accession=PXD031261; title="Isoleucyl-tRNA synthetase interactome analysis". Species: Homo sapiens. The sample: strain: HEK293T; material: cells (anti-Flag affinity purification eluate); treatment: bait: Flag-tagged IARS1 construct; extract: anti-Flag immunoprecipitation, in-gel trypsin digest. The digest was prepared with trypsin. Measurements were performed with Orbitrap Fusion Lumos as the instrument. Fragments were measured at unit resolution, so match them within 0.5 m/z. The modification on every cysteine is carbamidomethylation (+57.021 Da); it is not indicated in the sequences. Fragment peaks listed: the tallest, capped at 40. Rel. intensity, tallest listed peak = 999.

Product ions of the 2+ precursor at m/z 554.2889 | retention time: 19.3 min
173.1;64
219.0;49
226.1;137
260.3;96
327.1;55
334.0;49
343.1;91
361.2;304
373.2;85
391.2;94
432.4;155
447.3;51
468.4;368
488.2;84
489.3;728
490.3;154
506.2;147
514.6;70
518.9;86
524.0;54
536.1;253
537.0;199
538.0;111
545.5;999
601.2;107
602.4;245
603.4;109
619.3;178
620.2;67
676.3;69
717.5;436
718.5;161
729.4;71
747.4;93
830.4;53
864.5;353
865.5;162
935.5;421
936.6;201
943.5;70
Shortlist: {"SRFPQTFAGP": "80%", "none of these": "20%"}
Explained peaks:
173.1  y2 +GP
717.5  y7
864.5  y8 +F
488.2  b4
935.5  b8
468.4  b8++
602.4  y6-H2O
226.1  b2-H2O or y3-H2O
373.2  b3-H2O or y4-H2O
391.2  y4 or b3
545.5  prec-H2O++
603.4  y6-H2O isotope
718.5  y7 isotope
865.5  y8 isotope
936.6  b8 isotope